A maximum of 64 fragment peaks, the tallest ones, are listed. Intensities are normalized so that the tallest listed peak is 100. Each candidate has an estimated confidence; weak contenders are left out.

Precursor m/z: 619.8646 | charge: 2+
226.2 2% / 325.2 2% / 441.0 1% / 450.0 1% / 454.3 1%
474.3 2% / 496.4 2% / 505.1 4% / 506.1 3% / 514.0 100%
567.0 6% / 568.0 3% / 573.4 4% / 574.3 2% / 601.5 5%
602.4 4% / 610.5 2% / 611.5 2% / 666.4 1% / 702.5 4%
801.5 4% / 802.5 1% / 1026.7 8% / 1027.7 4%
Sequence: VIPQVEVGNRK, 0.99
PTMs: none
Chemical formula: C54H95N17O16
Matched intensity: 78%
Cleavages seen: 5 of 10
Measured neutral mass: 1237.715 Da
Stretches of unproven order: V1-I2, P3-Q4, G8-K11
Matched peaks: y9²⁺ 514.0, y9 1026.7, y5 573.4, y9 isotope 1027.7, y6 702.5, y7 801.5, y4 474.3, y5 isotope 574.3, y7 isotope 802.5, b6 666.4

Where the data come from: organism=Saccharomyces cerevisiae. The study asks whether the histone H3K4 methyltransferase complex SET1C/COMPASS interacts with and methylates the SWI/SNF remodeler subunit Snf2 in vivo. GFP-tagged Snf2 was affinity-purified with GFP nanobodies from wild-type and set1 deletion yeast strains (three biological replicates each, plus untagged controls), and co-purifying proteins and modifications were identified by LC-MS/MS. Recorded for this sample: material: Snf2-GFP affinity purification; extract: GFP nanobody pull-down, in-gel trypsin digest. Protease for the digest: trypsin. Instrument = Orbitrap Fusion. MS2 resolution: low (0.5 m/z tolerance).